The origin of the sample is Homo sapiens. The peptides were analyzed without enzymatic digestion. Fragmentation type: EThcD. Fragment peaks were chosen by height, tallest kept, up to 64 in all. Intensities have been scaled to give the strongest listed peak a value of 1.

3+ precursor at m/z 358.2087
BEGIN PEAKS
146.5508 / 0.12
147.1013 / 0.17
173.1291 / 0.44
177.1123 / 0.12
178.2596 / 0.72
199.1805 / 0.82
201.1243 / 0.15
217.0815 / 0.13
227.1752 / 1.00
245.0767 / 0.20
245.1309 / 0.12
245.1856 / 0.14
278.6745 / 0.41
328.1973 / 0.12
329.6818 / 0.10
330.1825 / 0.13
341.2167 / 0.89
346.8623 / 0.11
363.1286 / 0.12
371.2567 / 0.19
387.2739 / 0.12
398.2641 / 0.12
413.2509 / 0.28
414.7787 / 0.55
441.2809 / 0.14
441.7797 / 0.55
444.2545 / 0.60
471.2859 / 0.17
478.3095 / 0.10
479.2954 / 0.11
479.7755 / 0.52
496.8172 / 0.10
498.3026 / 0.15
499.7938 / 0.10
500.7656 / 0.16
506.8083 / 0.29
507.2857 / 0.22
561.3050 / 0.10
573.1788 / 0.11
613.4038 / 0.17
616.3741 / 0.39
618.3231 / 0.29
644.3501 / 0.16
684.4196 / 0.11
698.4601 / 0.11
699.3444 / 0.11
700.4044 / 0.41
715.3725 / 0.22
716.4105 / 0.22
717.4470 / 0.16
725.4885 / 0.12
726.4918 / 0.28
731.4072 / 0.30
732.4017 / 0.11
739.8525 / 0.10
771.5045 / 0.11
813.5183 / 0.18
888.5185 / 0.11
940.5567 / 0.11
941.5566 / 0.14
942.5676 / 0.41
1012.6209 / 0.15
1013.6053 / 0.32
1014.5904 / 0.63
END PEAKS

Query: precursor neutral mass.
1071.604 Da, where the mass equals 3 times (m/z − 1.00728).

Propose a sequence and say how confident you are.
DESIRLRAL
P(correct): 99%

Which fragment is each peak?
a2 217.08, b2 245.08, y6++ 371.26, y7++ 414.78, c7++ 444.25, z8++ 471.29, y8++ 479.30, c8++ 479.78, c5 618.32, z6 725.49, c6 731.41, y8-NH3 940.56, z8 941.56, z8+H 942.57

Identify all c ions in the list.
c5, c6, c7 and c8.